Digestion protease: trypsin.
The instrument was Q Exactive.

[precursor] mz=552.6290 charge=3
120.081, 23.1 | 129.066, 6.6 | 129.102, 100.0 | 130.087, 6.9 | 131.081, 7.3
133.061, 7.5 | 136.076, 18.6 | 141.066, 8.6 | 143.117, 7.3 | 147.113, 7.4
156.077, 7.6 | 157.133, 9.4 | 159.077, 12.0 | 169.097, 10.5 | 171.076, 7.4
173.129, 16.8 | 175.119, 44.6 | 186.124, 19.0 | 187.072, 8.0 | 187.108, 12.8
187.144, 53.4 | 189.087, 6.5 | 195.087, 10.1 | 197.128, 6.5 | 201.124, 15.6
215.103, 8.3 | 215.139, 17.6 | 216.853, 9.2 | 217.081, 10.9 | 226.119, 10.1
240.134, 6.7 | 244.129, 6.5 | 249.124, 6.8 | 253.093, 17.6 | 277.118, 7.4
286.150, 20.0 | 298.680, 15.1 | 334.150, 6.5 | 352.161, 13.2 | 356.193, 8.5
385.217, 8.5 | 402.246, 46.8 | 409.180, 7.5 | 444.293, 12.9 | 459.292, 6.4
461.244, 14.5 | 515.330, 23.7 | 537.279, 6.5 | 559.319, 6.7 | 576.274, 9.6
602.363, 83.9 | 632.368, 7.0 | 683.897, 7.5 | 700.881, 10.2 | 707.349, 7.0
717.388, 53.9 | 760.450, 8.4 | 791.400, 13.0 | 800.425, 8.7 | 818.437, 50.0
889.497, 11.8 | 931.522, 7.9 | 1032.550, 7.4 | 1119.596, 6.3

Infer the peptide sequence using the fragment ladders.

Given a precursor m/z of 552.6290 and a charge of 3+, the neutral mass equals 1654.865 Da.

Reading from the C-terminal end, the y series starts at water plus a proton (19.018):
y1 175.119: +156.101 = R
y3 402.246: +227.127 = a gap that could be A + R, or L/I + N, or Q + V
y4 515.330: +113.084 = L/I
y5 602.363: +87.033 = S
y6 717.388: +115.025 = D
y7 818.437: +101.049 = T
y8 931.522: +113.085 = L/I
y10 1119.596: +188.074 = a gap that could be G + M, or S + T
Going from the last y ion to the whole peptide (MH+): 536.28 = residues left unassigned

The b series is read from the N-terminus and starts from a proton (1.007):
b2 215.103: +214.096 = a gap that could be D + V
b3 352.161: +137.058 = H
b4 409.180: +57.019 = G
b5 537.279: +128.099 = K

Reading, N- to C-terminus: (214.096 Da)HGK(188.074 Da)LTDSL(227.127 Da)R (unresolved stretches are given as masses). L is written for L/I.

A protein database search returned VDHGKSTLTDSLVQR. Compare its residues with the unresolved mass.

Gap 214.096 -> VD (214.095)
Gap 188.074 -> ST (188.080)
Gap 227.127 -> VQ (227.127)
The whole peptide comes to 1654.864 Da, against 1654.865 measured.

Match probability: 99%
Annotated peaks: 171.076 (int. ST-H2O), 173.129 (int. SL-CO), 175.119 (y(1)), 186.124 (int. GK), 187.108 (a(2)), 187.144 (int. TL-CO), 189.087 (int. ST), 195.087 (int. HG), 197.128 (int. TL-H2O), 201.124 (int. SL), 215.103 (b(2)), 215.139 (int. TL), 217.081 (int. TD), 253.093 (int. DH), 286.150 (y(2)-NH3), 334.150 (b(3)-H2O), 352.161 (b(3)), 385.217 (y(3)-NH3), 402.246 (y(3)), 409.180 (b(4)), 461.244 (b(9)-H2O++), 515.330 (y(4)), 537.279 (b(5)), 602.363 (y(5)), 707.349 (b(7)-H2O), 717.388 (y(6)), 800.425 (y(7)-H2O), 818.437 (y(7)), 931.522 (y(8)), 1119.596 (y(10))